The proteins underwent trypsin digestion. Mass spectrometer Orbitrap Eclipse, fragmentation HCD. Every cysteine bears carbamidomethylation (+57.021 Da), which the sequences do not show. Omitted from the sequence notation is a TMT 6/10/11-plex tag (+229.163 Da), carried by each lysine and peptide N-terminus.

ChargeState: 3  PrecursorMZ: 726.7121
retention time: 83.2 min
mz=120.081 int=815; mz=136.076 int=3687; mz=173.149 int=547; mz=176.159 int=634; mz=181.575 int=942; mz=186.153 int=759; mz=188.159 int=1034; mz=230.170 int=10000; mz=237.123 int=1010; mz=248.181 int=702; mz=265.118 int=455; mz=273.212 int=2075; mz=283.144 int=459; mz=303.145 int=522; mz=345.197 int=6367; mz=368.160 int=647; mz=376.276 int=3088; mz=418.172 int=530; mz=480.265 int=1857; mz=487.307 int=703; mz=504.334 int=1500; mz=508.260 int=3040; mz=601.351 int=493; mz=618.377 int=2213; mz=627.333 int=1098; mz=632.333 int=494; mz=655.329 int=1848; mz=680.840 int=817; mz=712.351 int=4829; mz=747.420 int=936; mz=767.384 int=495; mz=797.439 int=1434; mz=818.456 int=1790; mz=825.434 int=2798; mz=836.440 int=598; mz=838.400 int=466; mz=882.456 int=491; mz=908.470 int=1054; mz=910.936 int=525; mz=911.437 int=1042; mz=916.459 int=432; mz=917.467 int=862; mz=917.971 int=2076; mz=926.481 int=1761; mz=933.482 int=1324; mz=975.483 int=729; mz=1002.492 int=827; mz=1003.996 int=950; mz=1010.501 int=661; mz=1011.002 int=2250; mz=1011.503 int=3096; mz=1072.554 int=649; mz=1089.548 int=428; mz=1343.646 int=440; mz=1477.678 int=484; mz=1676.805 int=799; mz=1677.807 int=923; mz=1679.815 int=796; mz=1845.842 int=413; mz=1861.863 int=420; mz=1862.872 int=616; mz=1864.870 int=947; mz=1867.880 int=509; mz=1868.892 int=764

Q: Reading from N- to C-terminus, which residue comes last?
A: The residue is lysine (K).

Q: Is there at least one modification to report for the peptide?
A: No, none to report.

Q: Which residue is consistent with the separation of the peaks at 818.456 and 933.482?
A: Observed difference: 115.026. Matching residue: aspartate (D). Residue mass: 115.027.

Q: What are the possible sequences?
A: DYFGLTYRDAENQK (prob. 99%)

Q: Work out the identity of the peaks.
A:
y1	376.28
y2	504.33
y3	618.38
y4	747.42
y5	818.46
y6	933.48
y13++	917.47
b1	345.20
b2	508.26
b3	655.33
b4	712.35
b5	825.43
b6	926.48
b7	1089.55
b9++	680.84
y2-NH3	487.31
y3-NH3	601.35
y6-NH3	916.46
y7-NH3	1072.55
b6-H2O	908.47
b9-NH3	1343.65
a2	480.27
a3	627.33
a5	797.44
internal-TY-CO	237.12
internal-TY	265.12
internal-YFG	368.16
F immonium	120.08
Y immonium	136.08
cleaved tag	230.17

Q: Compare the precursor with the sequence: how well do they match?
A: The calculated m/z equals 726.7126; accordingly, the error equals -0.6 ppm.